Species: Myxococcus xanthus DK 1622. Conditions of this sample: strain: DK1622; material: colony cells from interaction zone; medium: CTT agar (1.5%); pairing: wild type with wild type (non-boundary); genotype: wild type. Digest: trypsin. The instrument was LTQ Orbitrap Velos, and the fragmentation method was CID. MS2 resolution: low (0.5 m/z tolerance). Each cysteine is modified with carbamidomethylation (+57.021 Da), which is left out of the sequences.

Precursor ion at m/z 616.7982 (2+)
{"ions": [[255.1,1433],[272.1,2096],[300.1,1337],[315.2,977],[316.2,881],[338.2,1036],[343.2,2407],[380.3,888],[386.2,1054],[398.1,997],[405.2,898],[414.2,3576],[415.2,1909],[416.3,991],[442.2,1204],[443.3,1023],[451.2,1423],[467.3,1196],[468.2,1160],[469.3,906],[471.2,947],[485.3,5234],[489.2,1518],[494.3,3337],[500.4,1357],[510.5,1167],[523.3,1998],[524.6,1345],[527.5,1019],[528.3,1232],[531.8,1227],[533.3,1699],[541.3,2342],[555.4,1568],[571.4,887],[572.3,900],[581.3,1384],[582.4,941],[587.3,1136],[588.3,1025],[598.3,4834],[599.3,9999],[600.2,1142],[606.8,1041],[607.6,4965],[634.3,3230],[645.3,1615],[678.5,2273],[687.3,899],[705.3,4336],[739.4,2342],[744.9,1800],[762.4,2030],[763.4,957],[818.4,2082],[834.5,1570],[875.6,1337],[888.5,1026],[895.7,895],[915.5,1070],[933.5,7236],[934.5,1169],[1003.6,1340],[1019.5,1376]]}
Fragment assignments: 272.1 [a2 or y2-H2O], 300.1 [b2], 405.2 [y3], 415.2 [b3], 467.3 [y8++], 500.4 [a4], 528.3 [b4], 533.3 [y4], 581.3 [b5-H2O], 599.3 [b5], 600.2 [b5 13C], 607.6 [precursor-H2O++], 634.3 [y5], 687.3 [y6-H2O], 705.3 [y6], 818.4 [y7], 933.5 [y8], 934.5 [y8 13C]
Assignment: WLDLATQDDR
Certainty: almost certain, 99%
Modified residues: none
Elemental formula: C53H81N15O19
Precursor mass error: -1.2 ppm
Backbone bonds with an ion: 6 of 9